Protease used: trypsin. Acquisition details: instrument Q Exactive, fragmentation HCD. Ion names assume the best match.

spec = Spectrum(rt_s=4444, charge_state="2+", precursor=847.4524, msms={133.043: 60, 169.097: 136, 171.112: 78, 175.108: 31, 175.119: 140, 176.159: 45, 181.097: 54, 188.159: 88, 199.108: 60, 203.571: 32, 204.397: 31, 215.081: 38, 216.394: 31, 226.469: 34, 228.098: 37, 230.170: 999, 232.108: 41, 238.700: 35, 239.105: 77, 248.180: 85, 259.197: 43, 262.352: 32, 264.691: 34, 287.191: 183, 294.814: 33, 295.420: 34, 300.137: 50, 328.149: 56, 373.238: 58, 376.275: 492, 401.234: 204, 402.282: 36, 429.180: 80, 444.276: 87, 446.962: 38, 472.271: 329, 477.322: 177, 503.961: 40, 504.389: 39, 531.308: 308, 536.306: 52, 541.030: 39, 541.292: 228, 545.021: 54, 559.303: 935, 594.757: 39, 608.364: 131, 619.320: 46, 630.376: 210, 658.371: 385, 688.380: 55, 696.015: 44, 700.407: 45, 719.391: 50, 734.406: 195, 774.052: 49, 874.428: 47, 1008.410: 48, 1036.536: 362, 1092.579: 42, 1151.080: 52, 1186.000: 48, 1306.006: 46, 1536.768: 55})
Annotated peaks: y1 at 376.275, y2 at 477.322, y3 at 608.364, y7 at 1036.536, b1 at 287.191, b2 at 401.234, b3 at 472.271, b4 at 559.303, b5 at 658.371, y4-H2O at 719.391, b4-H2O at 541.292, a1 at 259.197, a2 at 373.238, a3 at 444.276, a4 at 531.308, a5 at 630.376, int PA at 169.097, int PAM at 300.137, int PAME at 429.180, intact tag at 230.170
Putative IDs:
- [TMT6plex]-GNASVPAMEMTK[TMT6plex] (prob. 0.99)
Formula: C66[13C]8H126N16[15N]2O22S2 | Mass error: -2.5 ppm | Matched intensity: 70% | Neutral mass: 1692.890 Da